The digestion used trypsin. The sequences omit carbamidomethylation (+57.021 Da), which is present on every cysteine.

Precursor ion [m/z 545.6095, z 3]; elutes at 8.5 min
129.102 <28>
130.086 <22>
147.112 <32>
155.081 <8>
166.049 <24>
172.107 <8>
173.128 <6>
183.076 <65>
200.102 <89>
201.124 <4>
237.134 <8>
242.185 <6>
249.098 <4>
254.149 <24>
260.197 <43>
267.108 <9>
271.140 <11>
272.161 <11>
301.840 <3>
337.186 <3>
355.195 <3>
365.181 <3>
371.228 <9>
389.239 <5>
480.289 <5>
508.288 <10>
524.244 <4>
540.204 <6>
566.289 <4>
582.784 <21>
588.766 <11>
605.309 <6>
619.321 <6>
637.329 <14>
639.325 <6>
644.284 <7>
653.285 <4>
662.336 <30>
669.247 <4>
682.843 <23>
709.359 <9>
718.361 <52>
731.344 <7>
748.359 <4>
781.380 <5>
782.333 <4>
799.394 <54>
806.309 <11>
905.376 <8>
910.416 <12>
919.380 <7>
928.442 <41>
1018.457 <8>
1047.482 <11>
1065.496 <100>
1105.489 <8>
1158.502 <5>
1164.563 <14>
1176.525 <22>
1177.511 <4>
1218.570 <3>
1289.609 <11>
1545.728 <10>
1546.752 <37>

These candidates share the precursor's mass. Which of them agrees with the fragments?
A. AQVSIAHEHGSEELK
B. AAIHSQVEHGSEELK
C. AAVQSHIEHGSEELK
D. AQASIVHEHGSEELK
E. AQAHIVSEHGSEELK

AQASIVHEHGSEELK (D). The counts of b and y ions that match are 10 for A, 7 for B, 7 for C, 15 for D and 11 for E.

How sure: 99%
Labelled peaks:
y1-H2O 129.102
y1-NH3 130.086
y1 147.112
a2 172.107
SI-CO internal 173.128
b2-NH3 183.076
b2 200.102
SI internal 201.124
VH internal 237.134
y2-H2O 242.185
HE-H2O internal 249.098
ASI-H2O internal 254.149
y2 260.197
HE internal 267.108
b3 271.140
ASI internal 272.161
y3-H2O 371.228
y3 389.239
y9-H2O²⁺ 524.244
y10²⁺ 582.784
y5 605.309
y11²⁺ 639.325
y6 662.336
y12²⁺ 682.843
y13-H2O²⁺ 709.359
y13²⁺ 718.361
y7-H2O 781.380
y7 799.394
y8 928.442
y9-H2O 1047.482
y9 1065.496
y10 1164.563
y14-NH3 1546.752